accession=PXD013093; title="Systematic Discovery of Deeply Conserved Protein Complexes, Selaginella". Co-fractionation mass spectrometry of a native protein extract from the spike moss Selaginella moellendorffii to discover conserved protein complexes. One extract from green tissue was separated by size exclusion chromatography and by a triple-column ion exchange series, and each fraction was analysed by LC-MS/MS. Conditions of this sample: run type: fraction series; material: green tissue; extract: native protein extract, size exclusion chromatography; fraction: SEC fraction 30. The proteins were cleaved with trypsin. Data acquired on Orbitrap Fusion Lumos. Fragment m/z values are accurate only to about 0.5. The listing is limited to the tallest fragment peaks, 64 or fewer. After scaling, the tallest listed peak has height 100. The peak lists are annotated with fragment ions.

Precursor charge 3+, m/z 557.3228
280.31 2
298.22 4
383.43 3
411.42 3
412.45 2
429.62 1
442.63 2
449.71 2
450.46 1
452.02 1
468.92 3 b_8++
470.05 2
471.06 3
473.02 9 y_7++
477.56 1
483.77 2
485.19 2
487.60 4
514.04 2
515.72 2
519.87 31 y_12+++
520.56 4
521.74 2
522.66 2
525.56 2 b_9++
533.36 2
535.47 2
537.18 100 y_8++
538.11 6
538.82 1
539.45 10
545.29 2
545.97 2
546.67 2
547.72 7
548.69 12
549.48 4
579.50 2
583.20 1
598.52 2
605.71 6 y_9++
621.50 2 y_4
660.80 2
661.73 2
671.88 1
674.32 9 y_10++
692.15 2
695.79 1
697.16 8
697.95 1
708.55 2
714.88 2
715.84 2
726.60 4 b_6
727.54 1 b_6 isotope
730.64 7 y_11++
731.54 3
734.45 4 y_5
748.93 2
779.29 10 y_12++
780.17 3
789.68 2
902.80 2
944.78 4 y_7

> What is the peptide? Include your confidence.
#1 IPLHHKPLLDW[+31.9898]IR: probable